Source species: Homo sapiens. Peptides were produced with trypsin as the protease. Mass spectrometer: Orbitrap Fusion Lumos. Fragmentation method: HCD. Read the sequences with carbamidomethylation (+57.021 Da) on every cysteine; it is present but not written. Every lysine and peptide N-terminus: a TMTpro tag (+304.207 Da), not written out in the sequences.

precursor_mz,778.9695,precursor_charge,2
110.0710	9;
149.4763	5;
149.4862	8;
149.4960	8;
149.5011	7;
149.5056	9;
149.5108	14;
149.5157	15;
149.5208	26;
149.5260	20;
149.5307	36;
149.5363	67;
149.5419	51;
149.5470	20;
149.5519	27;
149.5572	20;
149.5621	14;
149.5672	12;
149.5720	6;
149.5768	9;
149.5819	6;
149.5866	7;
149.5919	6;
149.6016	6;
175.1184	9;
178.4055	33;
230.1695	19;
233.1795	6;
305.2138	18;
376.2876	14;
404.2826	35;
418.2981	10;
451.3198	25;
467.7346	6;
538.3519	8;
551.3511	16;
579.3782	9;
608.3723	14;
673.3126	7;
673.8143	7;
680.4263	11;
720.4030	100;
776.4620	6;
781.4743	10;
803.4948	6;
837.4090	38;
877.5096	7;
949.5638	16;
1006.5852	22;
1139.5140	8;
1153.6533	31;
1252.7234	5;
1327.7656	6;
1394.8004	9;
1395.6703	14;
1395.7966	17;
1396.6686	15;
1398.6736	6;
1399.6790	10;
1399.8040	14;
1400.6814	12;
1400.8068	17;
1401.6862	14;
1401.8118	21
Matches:
* VFGPATTQK (near certain)
Elemental formula: C59[13C]14H119N13[15N]4O19
Calculated mass: 1555.9219 Da
Precursor error: +1.6 ppm
Explained intensity: 22%
Protein match: Kinesin-like protein KIF20B (KIF20B, Q96Q89)
Protein positions: 118-126
Precursor neutral mass: 1555.924 Da
Order taken from the database: P4-A5
Annotation: 404.2826: b1 | 1153.6533: y8 | 451.3198: y1 | 1006.5852: y7 | 305.2138: intact tag | 551.3511: b2 | 949.5638: y6 | 376.2876: a1 | 608.3723: b3 | 680.4263: y3 | 781.4743: y4 | 579.3782: y2 | 877.5096: b6 | 776.4620: b5